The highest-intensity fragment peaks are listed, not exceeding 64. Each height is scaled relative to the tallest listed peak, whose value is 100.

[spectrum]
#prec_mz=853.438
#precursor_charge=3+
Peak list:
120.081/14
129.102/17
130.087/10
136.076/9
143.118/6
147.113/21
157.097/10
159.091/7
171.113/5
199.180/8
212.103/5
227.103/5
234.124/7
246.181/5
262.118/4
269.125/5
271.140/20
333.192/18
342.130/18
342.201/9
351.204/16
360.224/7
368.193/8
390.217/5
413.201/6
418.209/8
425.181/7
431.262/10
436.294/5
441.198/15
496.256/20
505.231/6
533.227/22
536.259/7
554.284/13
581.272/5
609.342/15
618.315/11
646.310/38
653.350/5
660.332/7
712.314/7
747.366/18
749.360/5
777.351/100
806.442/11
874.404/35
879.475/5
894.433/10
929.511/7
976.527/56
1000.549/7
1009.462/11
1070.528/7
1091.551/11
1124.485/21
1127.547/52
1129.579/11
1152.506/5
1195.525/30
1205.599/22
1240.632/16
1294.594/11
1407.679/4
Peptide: [-17.0265]-QHFHIMPPVGLLNDPNGVIYWK
ID confidence: secure, 99%
Modified residues: cyclisation to pyroglutamate on the N-terminus
Molecular formula: C122H176N30O29S
Theoretical neutral mass: 2557.2940 Da
Backbone bonds with an ion: 15 of 21
Precursor neutral mass: 2557.292 Da
Annotated peaks:
m/z 120.081: F immonium
m/z 129.102: y1-H2O
m/z 130.087: y1-NH3
m/z 136.076: Y immonium
m/z 143.118: internal-GL-CO
m/z 147.113: y1
m/z 157.097: internal-VG
m/z 159.091: W immonium
m/z 171.113: internal-GL
m/z 212.103: internal-PN
m/z 269.125: internal-PNG
m/z 271.140: internal-NGV
m/z 333.192: y2
m/z 351.204: internal-PPVG
m/z 368.193: internal-PNGV
m/z 496.256: y3
m/z 505.231: a4
m/z 533.227: b4
m/z 609.342: y4
m/z 618.315: a5
m/z 646.310: b5
m/z 749.360: a6
m/z 777.351: b6
m/z 874.404: b7
m/z 879.475: y7
m/z 976.527: y8
m/z 1070.528: b9
m/z 1091.551: y9
m/z 1127.547: b10
m/z 1205.599: y10
m/z 1240.632: b11

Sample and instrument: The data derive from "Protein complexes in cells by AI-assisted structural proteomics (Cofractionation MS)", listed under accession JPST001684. The sample comes from Bacillus subtilis subsp. subtilis str. 168. The digestion used trypsin. Tandem mass spectra were obtained on Q Exactive.